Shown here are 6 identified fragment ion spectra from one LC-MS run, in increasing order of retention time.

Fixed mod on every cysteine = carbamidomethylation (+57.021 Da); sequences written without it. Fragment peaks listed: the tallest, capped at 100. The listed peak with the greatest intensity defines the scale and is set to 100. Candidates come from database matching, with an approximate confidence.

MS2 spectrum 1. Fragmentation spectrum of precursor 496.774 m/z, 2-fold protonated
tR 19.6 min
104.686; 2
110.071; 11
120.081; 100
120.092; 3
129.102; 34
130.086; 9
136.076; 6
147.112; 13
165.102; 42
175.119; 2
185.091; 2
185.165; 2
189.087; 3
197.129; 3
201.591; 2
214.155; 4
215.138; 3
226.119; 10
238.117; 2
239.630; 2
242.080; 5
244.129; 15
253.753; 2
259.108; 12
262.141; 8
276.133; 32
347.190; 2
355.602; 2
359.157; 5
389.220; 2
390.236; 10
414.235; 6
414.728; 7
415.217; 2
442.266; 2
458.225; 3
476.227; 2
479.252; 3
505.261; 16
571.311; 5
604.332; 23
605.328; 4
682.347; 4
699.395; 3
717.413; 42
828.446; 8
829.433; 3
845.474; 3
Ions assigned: imm(F) (120.08) | y1-H2O (129.10) | y1-NH3 (130.09) | y1 (147.11) | y2-H2O (244.13) | b2-NH3 (259.11) | y2 (262.14) | b2 (276.13) | internal DKD (359.16) | b3 (389.22) | y3 (390.24) | y7-H2O(2+) (414.24) | y7-NH3(2+) (414.73) | internal VDKD (458.23) | y4 (505.26) | y5 (604.33) | y6-H2O (699.40) | y6 (717.41) | y7-NH3 (828.45) | y7 (845.47)
Proposed sequence: FQIVDKDK (near certain)
Mods: none | Share of listed intensity explained: 72% | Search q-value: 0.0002

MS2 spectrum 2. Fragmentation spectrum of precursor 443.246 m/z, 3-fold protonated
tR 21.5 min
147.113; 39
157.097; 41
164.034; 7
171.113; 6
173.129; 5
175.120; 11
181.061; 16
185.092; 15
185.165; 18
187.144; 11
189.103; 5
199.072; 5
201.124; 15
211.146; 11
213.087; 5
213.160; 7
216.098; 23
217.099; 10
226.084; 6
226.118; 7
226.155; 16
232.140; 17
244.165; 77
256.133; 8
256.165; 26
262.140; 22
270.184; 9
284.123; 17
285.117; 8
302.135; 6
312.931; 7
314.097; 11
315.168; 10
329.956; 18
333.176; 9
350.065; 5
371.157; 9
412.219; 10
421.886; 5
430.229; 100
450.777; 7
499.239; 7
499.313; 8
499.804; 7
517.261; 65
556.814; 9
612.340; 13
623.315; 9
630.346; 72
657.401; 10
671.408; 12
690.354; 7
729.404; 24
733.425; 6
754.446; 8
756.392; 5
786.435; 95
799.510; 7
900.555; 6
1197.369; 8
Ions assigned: y1 (147.11) | b2-NH3 (199.07) | b2 (216.10) | y2-H2O (226.16) | y2 (244.17) | b3-NH3 (314.10) | internal SVQ (315.17) | y8(2+) (450.78) | y9(2+) (499.31) | y10(2+) (556.81) | y11-NH3(2+) (612.34) | y6 (671.41) | y7 (799.51) | y8 (900.56)
Proposed sequence: SQDPTKSVQIPK (near certain)
Mods: none | Share of listed intensity explained: 23% | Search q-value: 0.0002

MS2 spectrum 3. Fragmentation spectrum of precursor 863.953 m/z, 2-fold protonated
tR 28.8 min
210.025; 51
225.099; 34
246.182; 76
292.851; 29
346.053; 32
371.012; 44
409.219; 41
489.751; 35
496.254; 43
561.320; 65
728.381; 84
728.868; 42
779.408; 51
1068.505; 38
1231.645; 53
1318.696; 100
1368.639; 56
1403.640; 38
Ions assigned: internal HS (225.10) | y2 (246.18) | b4 (409.22) | b5 (496.25) | y5 (561.32) | y14(2+) (728.38) | y12 (1231.65) | y13 (1318.70) | b14 (1368.64)
Proposed sequence: GLTHSANGSLEVSDIVK (very likely)
Mods: none | Share of listed intensity explained: 60% | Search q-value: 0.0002

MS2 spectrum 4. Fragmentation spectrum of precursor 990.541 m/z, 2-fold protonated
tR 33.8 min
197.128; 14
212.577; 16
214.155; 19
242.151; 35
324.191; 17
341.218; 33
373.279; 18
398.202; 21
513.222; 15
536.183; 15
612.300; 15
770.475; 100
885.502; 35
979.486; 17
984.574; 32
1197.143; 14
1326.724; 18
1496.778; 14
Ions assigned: a2 (214.16) | b2 (242.15) | b3-NH3 (324.19) | b3 (341.22) | y3 (373.28) | internal PSNV (398.20) | y7 (770.48) | y8 (885.50) | b9-NH3 (979.49) | y9 (984.57) | y12 (1326.72)
Proposed sequence: QLVANQENVVDPSNVIIK (very likely)
Mods: none | Share of listed intensity explained: 77% | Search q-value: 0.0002

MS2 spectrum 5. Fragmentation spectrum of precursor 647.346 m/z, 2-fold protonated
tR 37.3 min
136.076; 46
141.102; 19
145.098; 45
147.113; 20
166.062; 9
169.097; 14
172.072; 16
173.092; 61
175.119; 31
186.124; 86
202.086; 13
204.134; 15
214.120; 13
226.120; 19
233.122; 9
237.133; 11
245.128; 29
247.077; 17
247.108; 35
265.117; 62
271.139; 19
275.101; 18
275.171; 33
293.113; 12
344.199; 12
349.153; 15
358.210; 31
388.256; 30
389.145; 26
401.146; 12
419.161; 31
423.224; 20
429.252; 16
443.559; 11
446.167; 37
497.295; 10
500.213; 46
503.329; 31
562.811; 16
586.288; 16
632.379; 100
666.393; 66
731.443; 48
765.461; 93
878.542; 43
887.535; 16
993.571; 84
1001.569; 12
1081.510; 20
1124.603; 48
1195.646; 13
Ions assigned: imm(Y) (136.08) | y1 (147.11) | y2-H2O (186.12) | y2 (204.13) | a2 (265.12) | internal NGV (271.14) | b2-H2O (275.10) | y3 (275.17) | b2 (293.11) | internal VPF (344.20) | internal PFL (358.21) | y4 (388.26) | b3-H2O (389.15) | internal PFLA (429.25) | b4-H2O (446.17) | y6 (632.38) | y7 (731.44) | y9 (887.54) | y10 (1001.57)
Proposed sequence: EYNGVVPFLAGK (near certain)
Mods: none | Share of listed intensity explained: 41% | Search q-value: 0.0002

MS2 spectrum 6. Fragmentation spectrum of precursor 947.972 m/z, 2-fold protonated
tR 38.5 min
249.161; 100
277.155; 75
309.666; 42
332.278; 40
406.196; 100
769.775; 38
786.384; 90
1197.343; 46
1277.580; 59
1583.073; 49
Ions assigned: a2 (249.16) | b2 (277.16) | b3 (406.20) | y6 (786.38) | y10 (1277.58)
Proposed sequence: YIEIVTENFPNWQNK (very likely)
Mods: none | Share of listed intensity explained: 66% | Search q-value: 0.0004

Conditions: Recorded for this sample: organism: Plasmodium falciparum. Proteolytic enzyme: trypsin. How were the ions fragmented? By HCD.